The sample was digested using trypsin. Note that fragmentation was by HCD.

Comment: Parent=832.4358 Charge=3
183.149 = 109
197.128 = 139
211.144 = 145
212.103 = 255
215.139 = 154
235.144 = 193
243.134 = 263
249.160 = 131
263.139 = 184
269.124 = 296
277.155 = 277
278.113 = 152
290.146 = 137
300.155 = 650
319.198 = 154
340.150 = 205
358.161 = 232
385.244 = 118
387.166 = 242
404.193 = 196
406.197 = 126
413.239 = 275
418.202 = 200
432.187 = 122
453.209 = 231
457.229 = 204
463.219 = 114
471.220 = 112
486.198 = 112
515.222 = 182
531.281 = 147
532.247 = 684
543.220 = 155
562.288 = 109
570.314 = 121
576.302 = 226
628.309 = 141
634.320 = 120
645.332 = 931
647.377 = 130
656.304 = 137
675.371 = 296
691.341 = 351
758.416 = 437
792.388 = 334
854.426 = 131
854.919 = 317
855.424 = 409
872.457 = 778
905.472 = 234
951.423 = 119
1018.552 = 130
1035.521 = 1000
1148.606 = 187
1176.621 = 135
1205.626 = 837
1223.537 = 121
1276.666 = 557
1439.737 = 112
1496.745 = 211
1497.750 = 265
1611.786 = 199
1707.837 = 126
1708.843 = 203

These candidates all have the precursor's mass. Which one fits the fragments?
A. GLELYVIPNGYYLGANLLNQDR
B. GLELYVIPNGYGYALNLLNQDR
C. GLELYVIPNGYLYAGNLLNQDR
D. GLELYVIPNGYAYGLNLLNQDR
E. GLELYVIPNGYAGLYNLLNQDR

GLELYVIPNGYAGLYNLLNQDR, candidate E.

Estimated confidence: 99%
Marked peaks:
183.15,IP-CO internal
211.14,IP internal
212.10,PN internal
215.14,LE-CO internal
235.14,YV-CO internal
243.13,LE internal
249.16,LY-CO internal
263.14,YV internal
269.12,PNG internal
277.16,LY internal
278.11,YN internal
290.15,y2+
300.16,b3+
385.24,a4+
406.20,ELY internal
413.24,b4+
418.20,y3+
432.19,PNGY internal
471.22,LNQD internal
515.22,y4-NH3+
532.25,y4+
576.30,b5+
628.31,y5-NH3+
645.33,y5+
647.38,a6+
675.37,b6+
758.42,y6+
854.43,y15++
855.42,y7-NH3+
872.46,y7+
1035.52,y8+
1148.61,y9+
1205.63,y10+
1276.67,y11+
1439.74,y12+
1496.75,y13+
1497.75,y13+ isotope
1707.84,y15+
1708.84,y15+ isotope